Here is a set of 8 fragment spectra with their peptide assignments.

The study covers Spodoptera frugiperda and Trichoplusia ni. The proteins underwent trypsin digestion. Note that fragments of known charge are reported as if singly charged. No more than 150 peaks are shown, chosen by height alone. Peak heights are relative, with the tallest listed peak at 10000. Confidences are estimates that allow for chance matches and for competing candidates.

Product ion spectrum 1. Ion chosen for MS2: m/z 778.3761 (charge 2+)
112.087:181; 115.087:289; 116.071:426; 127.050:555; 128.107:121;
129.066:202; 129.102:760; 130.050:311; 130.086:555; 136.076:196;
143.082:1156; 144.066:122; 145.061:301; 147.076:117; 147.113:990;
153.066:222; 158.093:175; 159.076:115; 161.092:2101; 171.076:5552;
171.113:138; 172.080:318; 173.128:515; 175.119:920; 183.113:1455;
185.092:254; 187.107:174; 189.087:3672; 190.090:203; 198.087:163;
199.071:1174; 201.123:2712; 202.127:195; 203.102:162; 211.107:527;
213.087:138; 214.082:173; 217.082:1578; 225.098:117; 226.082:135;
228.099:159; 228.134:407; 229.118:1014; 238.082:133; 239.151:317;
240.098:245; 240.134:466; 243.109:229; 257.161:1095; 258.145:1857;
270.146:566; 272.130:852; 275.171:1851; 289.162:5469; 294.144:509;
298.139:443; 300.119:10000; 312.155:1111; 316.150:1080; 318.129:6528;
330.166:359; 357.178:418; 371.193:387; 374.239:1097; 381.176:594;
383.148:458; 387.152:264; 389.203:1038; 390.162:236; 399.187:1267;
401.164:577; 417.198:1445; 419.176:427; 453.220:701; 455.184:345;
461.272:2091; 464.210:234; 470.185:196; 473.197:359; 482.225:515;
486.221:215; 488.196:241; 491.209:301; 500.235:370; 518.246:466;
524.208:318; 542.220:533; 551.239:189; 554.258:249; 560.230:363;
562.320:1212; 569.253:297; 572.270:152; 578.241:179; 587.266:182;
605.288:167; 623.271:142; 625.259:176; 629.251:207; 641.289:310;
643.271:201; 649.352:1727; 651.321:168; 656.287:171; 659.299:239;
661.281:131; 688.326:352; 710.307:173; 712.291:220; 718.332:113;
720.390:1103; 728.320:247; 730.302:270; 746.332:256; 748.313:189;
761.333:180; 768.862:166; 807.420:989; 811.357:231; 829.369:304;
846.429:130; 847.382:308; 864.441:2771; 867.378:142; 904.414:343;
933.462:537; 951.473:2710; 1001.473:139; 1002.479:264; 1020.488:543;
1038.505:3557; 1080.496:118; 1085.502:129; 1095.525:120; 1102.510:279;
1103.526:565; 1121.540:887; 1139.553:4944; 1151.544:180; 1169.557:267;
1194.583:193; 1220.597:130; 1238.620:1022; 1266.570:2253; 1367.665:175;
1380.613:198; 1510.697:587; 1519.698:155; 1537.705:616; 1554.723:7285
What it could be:
1. TSEVTSSGSASTSVQK - high, 99%
Mods: none; Intensity explained: 65%; Residues whose order the peaks leave open: T1-S2
Peak labels:
mz,ion
147.113,y1
275.171,y2
374.239,y3
461.272,y4
562.320,y5
649.352,y6
720.390,y7
807.420,y8
864.441,y9
951.473,y10
1038.505,y11
1139.553,y12
1238.620,y13
1367.665,y14
189.087,b2
318.129,b3
417.198,b4
518.246,b5
129.102,y1-H2O
130.086,y1-NH3
257.161,y2-H2O
258.145,y2-NH3
846.429,y9-H2O
933.462,y10-H2O
1020.488,y11-H2O
1121.540,y12-H2O
171.076,b2-H2O
300.119,b3-H2O
399.187,b4-H2O
500.235,b5-H2O
587.266,b6-H2O
161.092,a2
389.203,a4
127.050,int. SG-H2O
145.061,int. SG
159.076,int. SA
173.128,int. VT-CO
183.113,int. VT-H2O
187.107,int. SV
199.071,int. SE-H2O
201.123,int. VT
211.107,int. EV-H2O
217.082,int. SE
228.134,int. VQ
229.118,int. EV
298.139,int. SEV-H2O
312.155,int. EVT-H2O
316.150,int. SEV
330.166,int. EVT
172.080,b2-H2O 13C
190.090,b2 13C
202.127,int. VT 13C

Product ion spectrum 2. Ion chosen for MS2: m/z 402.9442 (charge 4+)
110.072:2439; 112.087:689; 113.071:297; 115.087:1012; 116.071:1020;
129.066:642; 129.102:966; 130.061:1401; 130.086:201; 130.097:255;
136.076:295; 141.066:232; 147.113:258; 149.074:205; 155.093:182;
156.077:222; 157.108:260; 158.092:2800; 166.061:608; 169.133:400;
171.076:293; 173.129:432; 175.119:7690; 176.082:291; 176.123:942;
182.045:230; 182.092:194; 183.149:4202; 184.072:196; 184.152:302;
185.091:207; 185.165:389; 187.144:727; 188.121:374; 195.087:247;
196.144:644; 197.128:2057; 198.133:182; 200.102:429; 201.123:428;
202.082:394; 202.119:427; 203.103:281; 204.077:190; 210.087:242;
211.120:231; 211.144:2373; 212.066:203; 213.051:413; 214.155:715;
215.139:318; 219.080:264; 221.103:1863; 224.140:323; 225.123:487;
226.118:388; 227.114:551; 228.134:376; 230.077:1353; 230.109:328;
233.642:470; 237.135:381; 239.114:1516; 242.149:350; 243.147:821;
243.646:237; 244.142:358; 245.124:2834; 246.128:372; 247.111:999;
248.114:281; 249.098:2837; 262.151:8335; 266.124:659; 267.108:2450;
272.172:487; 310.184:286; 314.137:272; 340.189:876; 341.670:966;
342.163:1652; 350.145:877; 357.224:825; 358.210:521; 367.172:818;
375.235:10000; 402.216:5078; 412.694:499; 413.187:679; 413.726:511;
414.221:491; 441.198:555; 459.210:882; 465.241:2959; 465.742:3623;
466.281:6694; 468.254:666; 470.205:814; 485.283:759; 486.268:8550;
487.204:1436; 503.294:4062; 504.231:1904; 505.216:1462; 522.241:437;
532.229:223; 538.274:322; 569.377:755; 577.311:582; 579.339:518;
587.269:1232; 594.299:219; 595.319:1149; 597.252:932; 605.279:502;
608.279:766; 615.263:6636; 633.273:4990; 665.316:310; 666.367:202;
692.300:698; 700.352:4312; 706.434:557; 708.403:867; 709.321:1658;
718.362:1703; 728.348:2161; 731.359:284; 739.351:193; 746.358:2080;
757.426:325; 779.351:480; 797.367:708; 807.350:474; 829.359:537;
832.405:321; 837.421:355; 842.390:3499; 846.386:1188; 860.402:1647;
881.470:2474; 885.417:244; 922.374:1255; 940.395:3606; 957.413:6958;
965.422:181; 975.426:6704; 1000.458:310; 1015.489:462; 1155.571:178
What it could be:
1. EHTHQINDMQLSR - high, 99%
Mods: none; Intensity explained: 55%; Residues whose order the peaks leave open: E1-H2, T3-H4
Peak labels:
mz,ion
175.119,y1
262.151,y2
375.235,y3
188.121,y3++
503.294,y4
267.108,b2
505.216,b4
633.273,b5
746.358,b6
860.402,b7
975.426,b8
157.108,y1-H2O
158.092,y1-NH3
244.142,y2-H2O
245.124,y2-NH3
357.224,y3-H2O
358.210,y3-NH3
485.283,y4-H2O
486.268,y4-NH3
243.147,y4-H2O++
249.098,b2-H2O
350.145,b3-H2O
487.204,b4-H2O
615.263,b5-H2O
728.348,b6-H2O
842.390,b7-H2O
957.413,b8-H2O
239.114,a2
605.279,a5
718.362,a6
832.405,a7
173.129,int. LS-CO
201.123,int. LS
202.082,int. ND-CO
214.155,int. QI-CO
228.134,int. IN
230.077,int. ND
242.149,int. QI
266.124,int. HQ
367.172,int. THQ
504.231,int. HTHQ
110.072,Imm-H
112.087,Imm-R-NH3
176.123,y1 13C
243.646,y4-H2O++ 13C
246.128,y2-NH3 13C

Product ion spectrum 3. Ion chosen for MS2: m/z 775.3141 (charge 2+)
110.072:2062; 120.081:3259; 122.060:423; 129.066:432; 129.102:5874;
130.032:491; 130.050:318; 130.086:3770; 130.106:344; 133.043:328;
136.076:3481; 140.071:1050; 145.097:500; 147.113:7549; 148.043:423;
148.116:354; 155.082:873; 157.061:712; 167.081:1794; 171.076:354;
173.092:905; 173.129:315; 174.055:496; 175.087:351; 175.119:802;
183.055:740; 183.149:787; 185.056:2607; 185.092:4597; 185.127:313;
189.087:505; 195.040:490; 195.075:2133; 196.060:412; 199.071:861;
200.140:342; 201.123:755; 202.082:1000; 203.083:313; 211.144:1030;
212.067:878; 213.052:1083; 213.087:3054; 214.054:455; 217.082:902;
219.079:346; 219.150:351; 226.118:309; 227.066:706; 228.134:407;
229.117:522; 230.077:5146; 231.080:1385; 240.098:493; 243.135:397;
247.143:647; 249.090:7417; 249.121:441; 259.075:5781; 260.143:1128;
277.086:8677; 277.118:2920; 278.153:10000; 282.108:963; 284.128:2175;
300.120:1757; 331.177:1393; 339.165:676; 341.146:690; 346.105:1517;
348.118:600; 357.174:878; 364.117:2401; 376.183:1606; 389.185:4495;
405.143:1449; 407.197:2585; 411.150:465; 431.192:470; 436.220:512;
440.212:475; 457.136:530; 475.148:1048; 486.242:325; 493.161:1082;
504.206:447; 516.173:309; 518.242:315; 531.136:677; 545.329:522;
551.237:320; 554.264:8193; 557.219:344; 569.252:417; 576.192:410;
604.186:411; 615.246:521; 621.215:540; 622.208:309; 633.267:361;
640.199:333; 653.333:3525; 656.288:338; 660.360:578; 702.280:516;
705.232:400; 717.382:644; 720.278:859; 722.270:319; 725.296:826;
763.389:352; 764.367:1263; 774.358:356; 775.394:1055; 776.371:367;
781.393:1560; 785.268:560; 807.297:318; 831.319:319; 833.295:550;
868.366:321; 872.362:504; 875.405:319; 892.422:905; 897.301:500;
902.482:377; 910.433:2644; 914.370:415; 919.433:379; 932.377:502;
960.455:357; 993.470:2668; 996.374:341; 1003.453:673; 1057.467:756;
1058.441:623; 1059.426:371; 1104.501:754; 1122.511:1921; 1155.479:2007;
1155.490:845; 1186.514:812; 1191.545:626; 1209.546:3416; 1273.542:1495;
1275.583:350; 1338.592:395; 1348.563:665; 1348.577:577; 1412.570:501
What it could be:
1. M[+15.9949]ESEM[+15.9949]EQVFEMK - high, 99%
Mods: oxidation on M1 and oxidation on M5; Intensity explained: 59%; Residues whose order the peaks leave open: M1-E2
Peak labels:
mz,ion
147.113,y1
278.153,y2
407.197,y3
554.264,y4
653.333,y5
781.393,y6
910.433,y7
1057.467,y8
1186.514,y9
1273.542,y10
277.086,b2
364.117,b3
493.161,b4
640.199,b5
897.301,b7
996.374,b8
129.102,y1-H2O
130.086,y1-NH3
260.143,y2-H2O
389.185,y3-H2O
763.389,y6-H2O
764.367,y6-NH3
892.422,y7-H2O
993.470,y8-CH4SO
1122.511,y9-CH4SO
1209.546,y10-CH4SO
1338.592,y11-CH4SO
213.087,b2-CH4SO
259.075,b2-H2O
300.120,b3-CH4SO
346.105,b3-H2O
475.148,b4-H2O
833.295,b7-CH4SO
249.090,a2
189.087,int. ES-CO
199.071,int. ES-H2O
200.140,int. QV-CO
217.082,int. ES
219.150,int. VF-CO
228.134,int. QV
247.143,int. VF
249.121,int. FE-CO
277.118,int. FE
339.165,int. EQV-H2O
357.174,int. EQV
405.143,int. M[+15.9949]EQ
120.081,Imm-F
148.116,y1 13C

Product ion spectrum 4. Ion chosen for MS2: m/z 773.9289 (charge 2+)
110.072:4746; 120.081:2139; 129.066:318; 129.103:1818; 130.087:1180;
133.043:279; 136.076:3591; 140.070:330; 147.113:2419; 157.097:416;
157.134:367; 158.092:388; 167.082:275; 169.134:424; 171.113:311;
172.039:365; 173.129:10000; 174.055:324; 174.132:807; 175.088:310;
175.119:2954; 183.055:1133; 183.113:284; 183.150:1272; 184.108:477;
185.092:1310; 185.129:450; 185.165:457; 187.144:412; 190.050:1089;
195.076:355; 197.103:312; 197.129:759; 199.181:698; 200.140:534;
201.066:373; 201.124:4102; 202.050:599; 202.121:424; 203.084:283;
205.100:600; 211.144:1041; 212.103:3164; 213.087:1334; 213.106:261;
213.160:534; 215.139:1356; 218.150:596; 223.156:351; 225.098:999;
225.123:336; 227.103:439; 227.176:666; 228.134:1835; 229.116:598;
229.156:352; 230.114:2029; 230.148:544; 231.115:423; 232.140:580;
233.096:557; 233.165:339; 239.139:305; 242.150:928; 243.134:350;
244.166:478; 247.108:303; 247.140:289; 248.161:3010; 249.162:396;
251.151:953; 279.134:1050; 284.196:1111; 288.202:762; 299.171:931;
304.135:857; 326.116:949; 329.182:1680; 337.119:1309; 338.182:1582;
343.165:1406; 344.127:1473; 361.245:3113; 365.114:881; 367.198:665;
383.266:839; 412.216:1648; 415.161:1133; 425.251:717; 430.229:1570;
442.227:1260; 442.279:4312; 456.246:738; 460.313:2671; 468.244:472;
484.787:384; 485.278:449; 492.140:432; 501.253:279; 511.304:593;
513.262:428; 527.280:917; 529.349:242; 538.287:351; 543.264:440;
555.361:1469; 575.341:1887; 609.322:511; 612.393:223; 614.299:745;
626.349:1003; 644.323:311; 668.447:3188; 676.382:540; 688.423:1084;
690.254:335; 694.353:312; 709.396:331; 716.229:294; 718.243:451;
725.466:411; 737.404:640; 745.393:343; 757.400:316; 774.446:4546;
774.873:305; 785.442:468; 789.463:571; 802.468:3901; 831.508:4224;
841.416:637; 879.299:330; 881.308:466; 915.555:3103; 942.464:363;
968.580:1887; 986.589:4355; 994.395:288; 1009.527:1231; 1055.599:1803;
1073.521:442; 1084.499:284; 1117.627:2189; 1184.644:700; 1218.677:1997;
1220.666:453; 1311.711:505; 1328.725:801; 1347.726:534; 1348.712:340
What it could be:
1. SLQTMAINLDVLTK - high, 99%
Mods: none; Intensity explained: 38%; Residues whose order the peaks leave open: S1-L2
Peak labels:
mz,ion
147.113,y1
248.161,y2
361.245,y3
460.313,y4
575.341,y5
688.423,y6
802.468,y7
915.555,y8
986.589,y9
1117.627,y10
1218.677,y11
201.124,b2
329.182,b3
430.229,b4
745.393,b7
129.103,y1-H2O
130.087,y1-NH3
230.148,y2-H2O
785.442,y7-NH3
968.580,y9-H2O
1328.725,y12-H2O
183.113,b2-H2O
412.216,b4-H2O
543.264,b5-H2O
614.299,b6-H2O
841.416,b8-H2O
173.129,a2
299.171,int. AIN
304.135,int. TMA
442.227,int. NLDV
456.246,int. INLD
174.132,a2 13C
249.162,y2 13C

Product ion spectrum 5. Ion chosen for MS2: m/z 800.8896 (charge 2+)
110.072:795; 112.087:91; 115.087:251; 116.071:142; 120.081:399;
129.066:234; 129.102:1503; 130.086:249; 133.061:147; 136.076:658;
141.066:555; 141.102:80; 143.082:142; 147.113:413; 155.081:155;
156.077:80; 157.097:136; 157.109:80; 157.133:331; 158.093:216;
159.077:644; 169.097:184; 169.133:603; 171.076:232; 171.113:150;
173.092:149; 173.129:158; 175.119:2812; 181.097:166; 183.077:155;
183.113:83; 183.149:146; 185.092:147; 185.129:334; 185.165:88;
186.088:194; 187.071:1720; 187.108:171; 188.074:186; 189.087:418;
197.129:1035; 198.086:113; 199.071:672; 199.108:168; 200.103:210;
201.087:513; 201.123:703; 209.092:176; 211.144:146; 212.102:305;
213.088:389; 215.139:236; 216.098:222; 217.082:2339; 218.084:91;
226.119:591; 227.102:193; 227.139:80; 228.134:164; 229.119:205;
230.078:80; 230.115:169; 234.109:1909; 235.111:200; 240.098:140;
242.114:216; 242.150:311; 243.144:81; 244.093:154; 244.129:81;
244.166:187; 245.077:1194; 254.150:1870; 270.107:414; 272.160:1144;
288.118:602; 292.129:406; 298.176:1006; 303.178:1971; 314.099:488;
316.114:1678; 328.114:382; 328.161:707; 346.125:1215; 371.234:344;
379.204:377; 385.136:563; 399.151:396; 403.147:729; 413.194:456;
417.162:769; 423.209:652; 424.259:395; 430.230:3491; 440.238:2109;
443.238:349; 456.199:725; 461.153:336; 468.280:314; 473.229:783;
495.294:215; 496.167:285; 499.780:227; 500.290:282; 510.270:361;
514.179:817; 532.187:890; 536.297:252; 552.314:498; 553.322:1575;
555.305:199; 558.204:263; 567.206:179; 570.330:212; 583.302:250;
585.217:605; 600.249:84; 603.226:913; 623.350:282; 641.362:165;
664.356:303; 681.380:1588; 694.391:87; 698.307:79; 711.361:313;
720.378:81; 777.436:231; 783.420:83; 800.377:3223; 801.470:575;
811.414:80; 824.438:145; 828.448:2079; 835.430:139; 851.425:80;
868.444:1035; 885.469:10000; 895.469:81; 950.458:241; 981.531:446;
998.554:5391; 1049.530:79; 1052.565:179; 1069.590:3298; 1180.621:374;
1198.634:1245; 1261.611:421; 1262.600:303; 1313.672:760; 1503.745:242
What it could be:
1. ADTDEALGFQLHQR - high, 99%
Mods: none; Intensity explained: 60%; Residues whose order the peaks leave open: A1-D2
Peak labels:
mz,ion
175.119,y1
303.178,y2
440.238,y3
553.322,y4
681.380,y5
828.448,y6
885.469,y7
443.238,y7++
998.554,y8
499.780,y8++
1069.590,y9
1198.634,y10
1313.672,y11
187.071,b2
288.118,b3
403.147,b4
532.187,b5
603.226,b6
157.109,y1-H2O
158.093,y1-NH3
423.209,y3-NH3
536.297,y4-NH3
664.356,y5-NH3
811.414,y6-NH3
868.444,y7-NH3
981.531,y8-NH3
1052.565,y9-NH3
1180.621,y10-H2O
270.107,b3-H2O
385.136,b4-H2O
514.179,b5-H2O
585.217,b6-H2O
159.077,a2
157.133,int. AL-CO
171.113,int. LG
173.092,int. EA-CO
183.077,int. EA-H2O
185.129,int. AL
189.087,int. DT-CO
199.071,int. DT-H2O
201.087,int. EA
217.082,int. DT
242.150,int. QL
245.077,int. DE
316.114,int. DEA
328.114,int. TDE-H2O
346.125,int. TDE
417.162,int. TDEA
461.153,int. DTDE
110.072,Imm-H
112.087,Imm-R-NH3
120.081,Imm-F
188.074,b2 13C
218.084,int. DT 13C

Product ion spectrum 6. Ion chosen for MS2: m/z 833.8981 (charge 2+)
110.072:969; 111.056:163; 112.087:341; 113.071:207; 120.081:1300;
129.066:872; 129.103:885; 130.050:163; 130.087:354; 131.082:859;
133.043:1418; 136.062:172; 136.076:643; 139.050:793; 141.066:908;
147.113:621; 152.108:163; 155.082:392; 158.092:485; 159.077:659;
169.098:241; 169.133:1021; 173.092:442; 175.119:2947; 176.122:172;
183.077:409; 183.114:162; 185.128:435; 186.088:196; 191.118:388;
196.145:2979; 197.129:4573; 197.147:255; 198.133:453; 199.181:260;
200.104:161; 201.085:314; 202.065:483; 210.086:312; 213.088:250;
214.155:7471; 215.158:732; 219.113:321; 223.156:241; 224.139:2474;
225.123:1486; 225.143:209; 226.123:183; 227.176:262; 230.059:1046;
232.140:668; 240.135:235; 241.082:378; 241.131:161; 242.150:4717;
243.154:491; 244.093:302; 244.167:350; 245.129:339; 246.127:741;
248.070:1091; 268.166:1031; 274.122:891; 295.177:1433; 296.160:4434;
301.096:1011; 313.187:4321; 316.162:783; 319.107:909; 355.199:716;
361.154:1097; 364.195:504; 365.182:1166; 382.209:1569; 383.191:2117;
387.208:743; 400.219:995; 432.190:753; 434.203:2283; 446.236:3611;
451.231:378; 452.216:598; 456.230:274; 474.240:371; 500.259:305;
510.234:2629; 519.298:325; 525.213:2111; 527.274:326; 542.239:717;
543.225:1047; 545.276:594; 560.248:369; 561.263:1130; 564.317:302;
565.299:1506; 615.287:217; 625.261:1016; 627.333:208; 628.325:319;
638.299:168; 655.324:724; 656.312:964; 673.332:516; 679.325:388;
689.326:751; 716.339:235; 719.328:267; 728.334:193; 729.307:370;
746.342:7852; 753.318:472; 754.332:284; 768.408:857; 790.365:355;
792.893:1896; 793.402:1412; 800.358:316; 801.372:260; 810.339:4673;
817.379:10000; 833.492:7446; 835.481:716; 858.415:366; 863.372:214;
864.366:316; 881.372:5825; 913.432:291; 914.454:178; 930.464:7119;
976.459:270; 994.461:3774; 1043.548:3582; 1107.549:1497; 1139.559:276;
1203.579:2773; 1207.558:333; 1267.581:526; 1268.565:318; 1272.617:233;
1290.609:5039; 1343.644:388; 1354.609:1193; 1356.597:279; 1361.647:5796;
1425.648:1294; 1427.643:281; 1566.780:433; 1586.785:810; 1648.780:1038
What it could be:
1. QLASC[+57.0215]LLAGQDSTM[+15.9949]R - high, 99%
Mods: carbamidomethylation on C5 and oxidation on M14; Intensity explained: 65%; Residues whose order the peaks leave open: Q1-L2, S12-M14
Peak labels:
mz,ion
175.119,y1
510.234,y4
625.261,y5
753.318,y6
810.339,y7
881.372,y8
994.461,y9
1107.549,y10
1267.581,y11
1354.609,y12
1425.648,y13
242.150,b2
313.187,b3
400.219,b4
560.248,b5
673.332,b6
158.092,y1-NH3
446.236,y4-CH4SO
561.263,y5-CH4SO
689.326,y6-CH4SO
746.342,y7-CH4SO
817.379,y8-CH4SO
863.372,y8-H2O
432.190,y8-H2O++
930.464,y9-CH4SO
976.459,y9-H2O
1043.548,y10-CH4SO
545.276,y10-H2O++
1203.579,y11-CH4SO
1290.609,y12-CH4SO
1361.647,y13-CH4SO
224.139,b2-H2O
225.123,b2-NH3
295.177,b3-H2O
296.160,b3-NH3
382.209,b4-H2O
383.191,b4-NH3
542.239,b5-H2O
543.225,b5-NH3
655.324,b6-H2O
656.312,b6-NH3
768.408,b7-H2O
1139.559,b11-H2O
214.155,a2
301.096,int. ASC[+57.0215]-H2O
319.107,int. ASC[+57.0215]
361.154,int. SC[+57.0215]L
387.208,int. C[+57.0215]LL
474.240,int. SC[+57.0215]LL
112.087,Imm-R-NH3
133.043,Imm-C(cam)
176.122,y1 13C
215.158,a2 13C
225.143,b2-H2O 13C
243.154,b2 13C

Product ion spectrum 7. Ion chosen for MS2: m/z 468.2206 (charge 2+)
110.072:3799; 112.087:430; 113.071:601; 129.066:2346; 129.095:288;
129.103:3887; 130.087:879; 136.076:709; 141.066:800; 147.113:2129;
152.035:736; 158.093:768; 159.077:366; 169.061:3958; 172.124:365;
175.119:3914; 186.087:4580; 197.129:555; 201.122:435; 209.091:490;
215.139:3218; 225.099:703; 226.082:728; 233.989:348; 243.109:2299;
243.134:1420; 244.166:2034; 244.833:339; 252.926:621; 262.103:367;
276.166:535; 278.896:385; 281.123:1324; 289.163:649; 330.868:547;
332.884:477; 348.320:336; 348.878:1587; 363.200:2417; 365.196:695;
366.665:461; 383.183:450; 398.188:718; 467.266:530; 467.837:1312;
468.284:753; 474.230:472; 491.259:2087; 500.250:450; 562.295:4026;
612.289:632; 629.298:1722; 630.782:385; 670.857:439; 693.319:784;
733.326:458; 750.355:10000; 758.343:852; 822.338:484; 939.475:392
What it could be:
1. GQGMAQSTR - high, 99%
Mods: none; Intensity explained: 46%; Residues whose order the peaks leave open: G1-Q2
Peak labels:
mz,ion
175.119,y1
276.166,y2
363.200,y3
491.259,y4
562.295,y5
750.355,y7
186.087,b2
243.109,b3
474.230,y4-NH3
733.326,y7-NH3
169.061,b2-NH3
225.099,b3-H2O
226.082,b3-NH3
158.093,a2
112.087,Imm-R-NH3

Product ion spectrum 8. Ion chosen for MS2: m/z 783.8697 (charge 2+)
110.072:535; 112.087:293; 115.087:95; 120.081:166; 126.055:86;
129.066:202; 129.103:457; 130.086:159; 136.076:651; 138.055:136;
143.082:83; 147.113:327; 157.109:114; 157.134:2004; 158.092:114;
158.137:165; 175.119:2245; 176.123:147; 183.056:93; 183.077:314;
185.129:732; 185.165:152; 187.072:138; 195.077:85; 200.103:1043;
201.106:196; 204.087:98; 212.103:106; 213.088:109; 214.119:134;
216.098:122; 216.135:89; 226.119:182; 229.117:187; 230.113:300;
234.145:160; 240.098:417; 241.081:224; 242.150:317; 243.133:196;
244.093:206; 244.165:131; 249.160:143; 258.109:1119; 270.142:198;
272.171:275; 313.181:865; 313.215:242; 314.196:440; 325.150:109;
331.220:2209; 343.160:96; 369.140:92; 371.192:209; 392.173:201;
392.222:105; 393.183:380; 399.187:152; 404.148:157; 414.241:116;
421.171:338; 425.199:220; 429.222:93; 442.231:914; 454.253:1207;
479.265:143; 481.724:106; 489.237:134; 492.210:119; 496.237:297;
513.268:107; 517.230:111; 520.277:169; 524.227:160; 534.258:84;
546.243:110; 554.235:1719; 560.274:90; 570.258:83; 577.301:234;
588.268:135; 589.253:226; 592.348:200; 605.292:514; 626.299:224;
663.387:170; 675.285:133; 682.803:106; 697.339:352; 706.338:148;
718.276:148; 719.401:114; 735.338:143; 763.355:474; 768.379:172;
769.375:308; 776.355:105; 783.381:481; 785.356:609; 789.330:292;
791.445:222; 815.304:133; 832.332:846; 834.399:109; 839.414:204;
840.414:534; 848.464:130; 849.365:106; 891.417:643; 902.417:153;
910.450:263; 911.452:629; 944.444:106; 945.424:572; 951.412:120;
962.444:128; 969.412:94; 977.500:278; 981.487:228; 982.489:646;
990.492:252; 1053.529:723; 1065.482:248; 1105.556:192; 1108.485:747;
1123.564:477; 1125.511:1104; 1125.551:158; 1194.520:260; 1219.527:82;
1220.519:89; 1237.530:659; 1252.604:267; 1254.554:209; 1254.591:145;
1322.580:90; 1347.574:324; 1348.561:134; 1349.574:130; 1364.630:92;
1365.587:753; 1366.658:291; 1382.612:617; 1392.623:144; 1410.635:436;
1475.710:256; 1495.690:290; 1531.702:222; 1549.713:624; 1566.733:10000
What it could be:
1. AIQEYINEC[+57.0215]DRR - high, 99%
Mods: carbamidomethylation on C9; Intensity explained: 49%; Residues whose order the peaks leave open: N7-D10
Peak labels:
mz,ion
175.119,y1
331.220,y2
849.365,y6
962.444,y7
481.724,y7++
1125.511,y8
1254.554,y9
1382.612,y10
1495.690,y11
185.129,b2
442.231,b4
605.292,b5
1392.623,b11
157.109,y1-H2O
158.092,y1-NH3
314.196,y2-NH3
429.222,y3-NH3
589.253,y4-NH3
832.332,y6-NH3
945.424,y7-NH3
1108.485,y8-NH3
1237.530,y9-NH3
1365.587,y10-NH3
682.803,y10-H2O++
425.199,b4-NH3
588.268,b5-NH3
944.444,b8-NH3
157.134,a2
577.301,a5
1364.630,a11
1566.733,p
371.192,int. IQE
421.171,int. QEY
534.258,int. IQEY
112.087,Imm-R-NH3
136.076,Imm-Y
158.137,a2 13C
176.123,y1 13C